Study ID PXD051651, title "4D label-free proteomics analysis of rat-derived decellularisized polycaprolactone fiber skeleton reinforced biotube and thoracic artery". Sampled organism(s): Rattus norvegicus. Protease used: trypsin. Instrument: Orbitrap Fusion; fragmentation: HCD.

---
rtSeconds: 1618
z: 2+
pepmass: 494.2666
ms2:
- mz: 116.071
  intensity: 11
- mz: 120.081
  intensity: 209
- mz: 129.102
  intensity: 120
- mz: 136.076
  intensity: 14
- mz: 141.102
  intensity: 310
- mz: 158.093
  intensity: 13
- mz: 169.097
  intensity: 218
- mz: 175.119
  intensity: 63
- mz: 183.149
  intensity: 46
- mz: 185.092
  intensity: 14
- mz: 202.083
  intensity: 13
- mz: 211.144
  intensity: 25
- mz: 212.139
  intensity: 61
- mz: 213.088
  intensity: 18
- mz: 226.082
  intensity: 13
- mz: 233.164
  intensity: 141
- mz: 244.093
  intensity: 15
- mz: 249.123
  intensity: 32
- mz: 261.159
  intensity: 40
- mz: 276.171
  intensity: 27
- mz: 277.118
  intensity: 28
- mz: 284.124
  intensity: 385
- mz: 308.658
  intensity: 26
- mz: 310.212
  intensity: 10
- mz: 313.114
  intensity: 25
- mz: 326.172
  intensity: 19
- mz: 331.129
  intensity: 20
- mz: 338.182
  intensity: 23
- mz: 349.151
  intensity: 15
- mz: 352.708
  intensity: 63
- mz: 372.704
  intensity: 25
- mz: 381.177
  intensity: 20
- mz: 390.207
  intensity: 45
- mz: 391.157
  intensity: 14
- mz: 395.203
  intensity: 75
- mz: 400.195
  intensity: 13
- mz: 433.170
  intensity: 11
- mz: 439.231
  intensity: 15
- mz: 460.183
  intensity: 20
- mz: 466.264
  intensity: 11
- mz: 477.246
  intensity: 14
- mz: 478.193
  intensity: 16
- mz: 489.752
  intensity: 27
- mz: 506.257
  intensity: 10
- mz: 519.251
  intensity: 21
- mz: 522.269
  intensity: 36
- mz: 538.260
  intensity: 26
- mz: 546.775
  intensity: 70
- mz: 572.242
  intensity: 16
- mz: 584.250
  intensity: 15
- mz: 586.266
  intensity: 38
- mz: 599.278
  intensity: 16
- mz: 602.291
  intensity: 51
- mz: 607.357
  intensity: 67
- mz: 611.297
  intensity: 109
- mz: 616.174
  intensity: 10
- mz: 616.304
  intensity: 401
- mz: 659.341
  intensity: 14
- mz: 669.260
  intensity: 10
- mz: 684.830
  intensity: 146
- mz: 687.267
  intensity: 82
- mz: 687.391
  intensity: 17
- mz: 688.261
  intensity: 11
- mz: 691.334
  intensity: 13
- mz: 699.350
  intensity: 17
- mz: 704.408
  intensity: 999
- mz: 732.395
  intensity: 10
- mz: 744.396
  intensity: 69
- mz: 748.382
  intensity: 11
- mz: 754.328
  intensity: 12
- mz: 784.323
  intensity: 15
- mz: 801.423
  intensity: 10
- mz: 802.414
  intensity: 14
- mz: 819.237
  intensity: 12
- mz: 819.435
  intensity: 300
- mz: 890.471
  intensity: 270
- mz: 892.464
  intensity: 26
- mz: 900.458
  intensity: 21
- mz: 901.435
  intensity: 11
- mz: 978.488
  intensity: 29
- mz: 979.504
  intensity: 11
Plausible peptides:
1. PADPIVGYR | 0.99
PTMs: none
Elemental formula: C45H70N12O13
Theoretical neutral mass: 986.5185 Da
Precursor error: +0.1 ppm
Intensity explained: 56%
Backbone bonds with an ion: 7 of 8
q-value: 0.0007
Source protein: Collagen type XII alpha 1 chain (Col12a1, A0A0G2KAJ7)
Annotated peaks: 136.076 immonium Y; 141.102 a2; 158.093 y1-NH3; 169.097 b2; 175.119 y1; 183.149 int PI-CO; 185.092 int DP-CO; 211.144 int PI; 213.088 int DP; 284.124 b3; 310.212 int PIV; 326.172 int DPI; 338.182 y2; 352.708 y6++; 381.177 b4; 395.203 y3; 477.246 y4-NH3; 607.357 y5; 704.408 y6; 801.423 y7-H2O; 802.414 y7-NH3; 819.435 y7; 890.471 y8